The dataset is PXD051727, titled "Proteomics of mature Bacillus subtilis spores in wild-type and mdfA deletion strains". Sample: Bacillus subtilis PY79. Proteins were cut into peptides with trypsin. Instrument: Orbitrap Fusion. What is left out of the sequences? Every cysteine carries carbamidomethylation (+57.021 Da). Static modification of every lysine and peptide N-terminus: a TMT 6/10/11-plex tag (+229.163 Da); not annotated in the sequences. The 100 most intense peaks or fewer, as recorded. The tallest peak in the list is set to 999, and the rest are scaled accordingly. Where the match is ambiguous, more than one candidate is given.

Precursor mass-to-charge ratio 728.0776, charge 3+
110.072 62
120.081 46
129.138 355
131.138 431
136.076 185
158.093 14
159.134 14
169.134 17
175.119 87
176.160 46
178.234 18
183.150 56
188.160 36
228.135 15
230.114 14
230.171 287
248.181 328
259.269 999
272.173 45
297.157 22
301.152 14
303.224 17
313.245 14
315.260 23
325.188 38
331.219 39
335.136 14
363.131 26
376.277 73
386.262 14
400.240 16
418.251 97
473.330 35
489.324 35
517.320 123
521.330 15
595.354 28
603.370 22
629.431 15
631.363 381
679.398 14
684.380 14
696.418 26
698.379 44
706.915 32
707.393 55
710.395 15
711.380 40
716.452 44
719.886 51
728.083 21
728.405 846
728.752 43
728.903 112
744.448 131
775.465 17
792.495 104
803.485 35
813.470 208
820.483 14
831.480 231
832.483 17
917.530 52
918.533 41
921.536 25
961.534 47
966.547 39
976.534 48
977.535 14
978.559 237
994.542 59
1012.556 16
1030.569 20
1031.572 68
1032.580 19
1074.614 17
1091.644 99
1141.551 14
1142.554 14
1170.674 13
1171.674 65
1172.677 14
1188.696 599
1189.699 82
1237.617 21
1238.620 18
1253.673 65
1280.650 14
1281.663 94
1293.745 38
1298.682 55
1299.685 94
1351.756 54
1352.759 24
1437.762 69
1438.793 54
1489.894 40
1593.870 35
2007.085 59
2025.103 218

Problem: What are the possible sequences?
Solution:
* TSVNLSYPIGEYKPR, 0.99

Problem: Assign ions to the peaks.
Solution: 129.138 reporter ion, 131.138 reporter ion, 136.076 imm. Y, 158.093 y1-NH3, 175.119 y1, 228.135 int(NL), 230.171 tag ion, 272.173 y2, 301.152 int(SVN), 303.224 a1, 331.219 b1, 400.240 b2-H2O, 418.251 b2, 489.324 a3, 517.320 b3, 521.330 int(YK), 603.370 a4, 629.431 y3, 631.363 b4, 707.393 int(GEYK), 716.452 a5, 728.083 parent+++, 744.448 b5, 775.465 y4-NH3, 792.495 y4, 803.485 a6, 813.470 b6-H2O, 831.480 b6, 832.483 b6 isotope, 917.530 int(PIGEYK), 918.533 int(PIGEYK) isotope, 921.536 y5, 961.534 y6-NH3, 966.547 a7, 976.534 b7-H2O, 977.535 b7-H2O isotope, 978.559 y6, 994.542 b7, 1074.614 y7-NH3, 1091.644 y7, 1171.674 y8-NH3, 1172.677 y8-NH3 isotope, 1188.696 y8, 1189.699 y8 isotope, 1351.756 y9, 1352.759 y9 isotope, 1438.793 y10

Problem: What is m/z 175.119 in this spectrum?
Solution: The ion at m/z 175.119 is y1, corresponding to the last residue (R), charge 1+.